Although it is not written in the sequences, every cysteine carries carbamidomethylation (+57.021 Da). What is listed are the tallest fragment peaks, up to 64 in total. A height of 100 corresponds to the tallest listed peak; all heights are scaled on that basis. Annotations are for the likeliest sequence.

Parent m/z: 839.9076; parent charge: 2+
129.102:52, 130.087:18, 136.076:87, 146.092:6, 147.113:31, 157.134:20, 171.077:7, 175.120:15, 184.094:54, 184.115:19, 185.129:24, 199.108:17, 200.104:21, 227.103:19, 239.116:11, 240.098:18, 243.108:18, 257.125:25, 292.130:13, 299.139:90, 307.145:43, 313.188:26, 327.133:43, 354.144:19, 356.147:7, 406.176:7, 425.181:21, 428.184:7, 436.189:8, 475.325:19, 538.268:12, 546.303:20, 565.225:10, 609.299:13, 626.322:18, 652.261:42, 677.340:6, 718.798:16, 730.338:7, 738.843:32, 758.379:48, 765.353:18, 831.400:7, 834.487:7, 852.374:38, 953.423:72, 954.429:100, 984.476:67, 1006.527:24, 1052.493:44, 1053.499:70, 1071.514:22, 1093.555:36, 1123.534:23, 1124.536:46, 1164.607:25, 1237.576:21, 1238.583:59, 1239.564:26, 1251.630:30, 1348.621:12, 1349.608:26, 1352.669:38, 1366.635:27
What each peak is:
y1 +K 147.113
y2 +C 307.145
y3 +E 436.189
y4 +E 565.225
y5 +S 652.261
y6 +L 765.353
y7 +S 852.374
y8 +T 953.423
y9 +V 1052.493
y10 +A 1123.534
y11 +N 1237.576
b2 +LA 185.129
b3 +Q 313.188
b6 +QNA 626.322
y1-H2O 129.102
y1-NH3 130.087
y12-NH3 1348.621
y13-NH3++ 738.843
b5-NH3 538.268
b6-NH3 609.299
a2 157.134
y8 M+1 954.429
y9 M+1 1053.499
y10 M+1 1124.536
y11 M+1 1238.583
Peptide call: LAQQNAVTSLSEECK isolated at M+1
Confidence: strong, 90%
Other contenders: none found
Modifications: only the fixed ones; Chemical formula: C68H116N20O27S; Calculated mass: 1676.8039 Da; Explained intensity: 47%; Protein: Protein-tyrosine kinase 2-beta (PTK2B, Q14289); Location: 959-973; Organism: Homo sapiens; Order not shown by the fragments: L1-A2

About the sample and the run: The sample was obtained from Homo sapiens. Digestion protease: trypsin. Fragmentation: HCD.